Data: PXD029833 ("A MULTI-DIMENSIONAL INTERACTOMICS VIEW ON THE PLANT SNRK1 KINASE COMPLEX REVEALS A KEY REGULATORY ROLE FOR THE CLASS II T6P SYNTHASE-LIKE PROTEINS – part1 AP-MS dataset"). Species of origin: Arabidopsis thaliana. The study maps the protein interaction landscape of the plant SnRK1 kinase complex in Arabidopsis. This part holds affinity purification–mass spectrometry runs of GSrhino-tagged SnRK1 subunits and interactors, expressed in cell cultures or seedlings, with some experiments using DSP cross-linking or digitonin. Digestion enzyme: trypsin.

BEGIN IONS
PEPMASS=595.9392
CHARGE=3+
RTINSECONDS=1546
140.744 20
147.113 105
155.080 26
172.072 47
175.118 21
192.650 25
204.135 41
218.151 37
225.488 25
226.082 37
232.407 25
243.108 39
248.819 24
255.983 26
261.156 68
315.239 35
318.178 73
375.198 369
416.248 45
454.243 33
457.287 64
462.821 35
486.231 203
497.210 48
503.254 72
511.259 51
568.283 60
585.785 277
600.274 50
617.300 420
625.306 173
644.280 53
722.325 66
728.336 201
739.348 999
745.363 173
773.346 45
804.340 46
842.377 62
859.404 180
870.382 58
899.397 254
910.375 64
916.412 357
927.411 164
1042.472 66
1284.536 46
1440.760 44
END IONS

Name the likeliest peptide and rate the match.
KGGPGGGGGNMGNQNQGGGGK
Assignment confidence: near certain

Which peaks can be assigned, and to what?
{"y1": 147.113, "internal GP": 155.080, "internal GN": 172.072, "y2": 204.135, "internal NQ": 243.108, "y3": 261.156, "y4": 318.178, "y5": 375.198, "b6": 454.243, "y6-NH3": 486.231, "y6": 503.254, "b7": 511.259, "b8": 568.283, "y7-NH3": 600.274, "y7": 617.300, "b9": 625.306, "b10-NH3": 722.325, "y8-NH3": 728.336, "b10": 739.348, "y8": 745.363, "y9-NH3": 842.377, "y9": 859.404, "b11": 870.382, "y10-NH3": 899.397, "b12-NH3": 910.375, "b12": 927.411}

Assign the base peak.
m/z 739.348 corresponds to b10, i.e. the first 10 residues (KGGPGGGGGN), charge 1+.